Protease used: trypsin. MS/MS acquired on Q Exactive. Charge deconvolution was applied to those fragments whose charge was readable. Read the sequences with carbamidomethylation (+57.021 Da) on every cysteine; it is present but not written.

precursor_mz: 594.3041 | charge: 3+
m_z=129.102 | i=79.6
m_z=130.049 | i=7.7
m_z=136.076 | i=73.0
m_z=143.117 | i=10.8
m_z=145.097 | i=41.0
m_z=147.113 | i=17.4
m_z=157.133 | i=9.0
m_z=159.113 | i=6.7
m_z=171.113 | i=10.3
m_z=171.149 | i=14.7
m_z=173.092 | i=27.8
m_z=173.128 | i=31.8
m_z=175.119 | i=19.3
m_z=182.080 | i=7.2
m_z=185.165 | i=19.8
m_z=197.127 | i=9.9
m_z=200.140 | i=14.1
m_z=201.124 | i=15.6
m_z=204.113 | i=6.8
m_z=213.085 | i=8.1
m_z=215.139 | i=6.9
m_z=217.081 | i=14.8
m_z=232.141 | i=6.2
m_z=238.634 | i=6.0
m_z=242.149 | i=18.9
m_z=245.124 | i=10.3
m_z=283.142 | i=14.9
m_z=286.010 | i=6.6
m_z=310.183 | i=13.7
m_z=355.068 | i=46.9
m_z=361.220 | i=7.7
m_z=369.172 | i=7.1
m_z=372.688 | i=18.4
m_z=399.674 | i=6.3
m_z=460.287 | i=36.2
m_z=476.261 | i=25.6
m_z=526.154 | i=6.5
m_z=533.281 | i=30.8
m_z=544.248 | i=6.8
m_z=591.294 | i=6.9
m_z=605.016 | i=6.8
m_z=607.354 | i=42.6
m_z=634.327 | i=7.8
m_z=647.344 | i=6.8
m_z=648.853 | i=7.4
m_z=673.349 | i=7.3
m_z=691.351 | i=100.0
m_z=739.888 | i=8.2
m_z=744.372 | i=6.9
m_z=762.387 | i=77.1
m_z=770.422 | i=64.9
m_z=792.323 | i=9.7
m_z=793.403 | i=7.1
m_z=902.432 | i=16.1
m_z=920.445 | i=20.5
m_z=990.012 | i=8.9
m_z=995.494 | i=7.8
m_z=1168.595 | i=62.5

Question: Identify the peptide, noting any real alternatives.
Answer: [Gln->pyro-Glu]-QHKVDIESVAGTGPFGR
Estimated confidence: almost certain, 99%
Lower-ranked matches: none

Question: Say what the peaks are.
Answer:
y1 175.119
y2 232.141
y5 533.281
y6 634.327
y7 691.351
y8 762.387
b4 476.261
b4^2+ 238.634
b5 591.294
b8 920.445
y8-H2O 744.372
y8-H2O^2+ 372.688
b8-H2O 902.432

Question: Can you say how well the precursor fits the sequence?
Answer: The m/z calculates to 594.3041, so the error is 0.0 ppm.

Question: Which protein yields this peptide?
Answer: Dihydrolipoyllysine-residue acetyltransferase component 4 of pyruvate dehydrogenase complex, chloroplastic (LTA2, Q9SQI8), residues 198 to 214; the same sequence is also encoded elsewhere (other genes: 2).

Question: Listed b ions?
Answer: b4, b5 and b8.

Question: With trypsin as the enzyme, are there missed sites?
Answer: The count is 1, after K3.